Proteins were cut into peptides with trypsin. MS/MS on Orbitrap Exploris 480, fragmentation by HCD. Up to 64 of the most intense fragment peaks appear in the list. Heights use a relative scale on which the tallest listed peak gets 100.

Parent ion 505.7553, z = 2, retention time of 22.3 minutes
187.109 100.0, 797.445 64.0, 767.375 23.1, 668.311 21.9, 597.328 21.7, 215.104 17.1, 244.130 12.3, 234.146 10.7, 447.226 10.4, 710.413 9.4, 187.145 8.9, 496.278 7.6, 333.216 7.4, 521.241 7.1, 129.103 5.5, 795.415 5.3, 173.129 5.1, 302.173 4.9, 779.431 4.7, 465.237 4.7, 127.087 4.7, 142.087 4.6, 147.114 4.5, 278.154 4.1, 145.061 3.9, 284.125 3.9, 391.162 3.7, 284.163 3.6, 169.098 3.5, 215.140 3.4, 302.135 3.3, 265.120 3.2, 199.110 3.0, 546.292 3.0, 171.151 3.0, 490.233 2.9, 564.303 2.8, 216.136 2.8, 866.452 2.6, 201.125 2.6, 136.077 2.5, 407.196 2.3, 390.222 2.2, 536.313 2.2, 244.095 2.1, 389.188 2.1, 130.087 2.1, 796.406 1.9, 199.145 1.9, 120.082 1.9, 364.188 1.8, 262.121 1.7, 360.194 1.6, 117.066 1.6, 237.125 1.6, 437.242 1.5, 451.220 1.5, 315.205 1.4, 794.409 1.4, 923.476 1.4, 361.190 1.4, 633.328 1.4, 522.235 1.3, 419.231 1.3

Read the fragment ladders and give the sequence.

The precursor sits at m/z 505.7553 with charge 2+, so the neutral mass is 1009.496 Da.

The y ladder begins at 19.018 (water plus a proton) and is read from the C-terminus:
y1 147.114: +128.096 = K
y2 278.154: +131.040 = M
y3 407.196: +129.042 = E
y4 521.241: +114.045 = N
y5 668.311: +147.070 = F
y6 767.375: +99.064 = V
y7 866.452: +99.077 = V
y8 923.476: +57.024 = G
MH+ minus the last y ion: 87.03 = S

b-ion series, N-terminus onward, starting at 1.007 (a proton):
b2 145.061: +144.054 = a gap consistent with G + S
b3 244.130: +99.069 = V

The peptide in the match is SGVVFNEMK, at 1009.490 Da by calculation.

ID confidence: firm, 99%
Identified fragments: a2+ 117.066, imm(F) 120.082, y1-H2O+ 129.103, y1-NH3+ 130.087, b2+ 145.061, y1+ 147.114, a3+ 216.136, b3+ 244.130, y2+ 278.154, internal-VFN 361.190, y3-H2O+ 389.188, internal-FNE 391.162, y3+ 407.196, internal-VFNE 490.233, y4+ 521.241, y5+ 668.311, y6+ 767.375, y7+ 866.452, y8+ 923.476
Apparently also in the isolation window: DVSLTYVSK, 2+, precursor 506.28. Ions: b2+ 215.104, y2+ 234.146, b3+ 302.135, y3+ 333.216, y4+ 496.278, y5+ 597.328, y6+ 710.413, y7+ 797.445